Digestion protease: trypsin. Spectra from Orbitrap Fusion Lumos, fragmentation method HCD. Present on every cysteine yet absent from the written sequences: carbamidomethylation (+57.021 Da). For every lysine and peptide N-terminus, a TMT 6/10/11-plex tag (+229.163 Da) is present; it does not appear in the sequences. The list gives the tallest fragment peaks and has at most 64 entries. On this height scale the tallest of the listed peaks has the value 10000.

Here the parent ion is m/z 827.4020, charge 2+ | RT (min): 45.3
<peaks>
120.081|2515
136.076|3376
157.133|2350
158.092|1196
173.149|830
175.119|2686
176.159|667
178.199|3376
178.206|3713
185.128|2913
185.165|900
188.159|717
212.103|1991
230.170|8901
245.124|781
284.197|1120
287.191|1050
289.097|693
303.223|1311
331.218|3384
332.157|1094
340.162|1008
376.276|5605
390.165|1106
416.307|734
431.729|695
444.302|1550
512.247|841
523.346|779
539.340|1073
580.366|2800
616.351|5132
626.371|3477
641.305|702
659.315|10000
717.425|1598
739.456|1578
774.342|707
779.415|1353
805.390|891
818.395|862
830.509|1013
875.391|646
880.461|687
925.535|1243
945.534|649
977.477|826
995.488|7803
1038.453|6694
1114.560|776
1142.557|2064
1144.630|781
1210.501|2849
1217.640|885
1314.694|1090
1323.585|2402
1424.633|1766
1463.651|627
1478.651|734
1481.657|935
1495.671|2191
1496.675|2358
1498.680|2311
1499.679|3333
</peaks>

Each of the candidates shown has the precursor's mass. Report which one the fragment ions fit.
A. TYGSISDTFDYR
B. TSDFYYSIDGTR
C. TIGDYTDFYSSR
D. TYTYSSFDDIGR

Candidate C, TIGDYTDFYSSR. b and y ions that find a matching peak: 3 for A, 3 for B, 15 for C and 3 for D.

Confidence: firm, 99%
Peak assignments: 120.08 is Imm-F, 136.08 is Imm-Y, 158.09 is y1-NH3, 175.12 is y1, 230.17 is cleaved tag, 245.12 is y2-NH3, 303.22 is a1, 331.22 is b1, 332.16 is y3-NH3, 416.31 is a2, 444.30 is b2, 512.25 is y4, 616.35 is b4, 641.31 is y5-H2O, 659.32 is y5, 774.34 is y6, 779.42 is b5, 818.40 is precursor-H2O++, 875.39 is y7, 880.46 is b6, 977.48 is b7-H2O, 995.49 is b7, 1038.45 is y8, 1114.56 is a8, 1142.56 is b8, 1210.50 is y10, 1323.59 is y11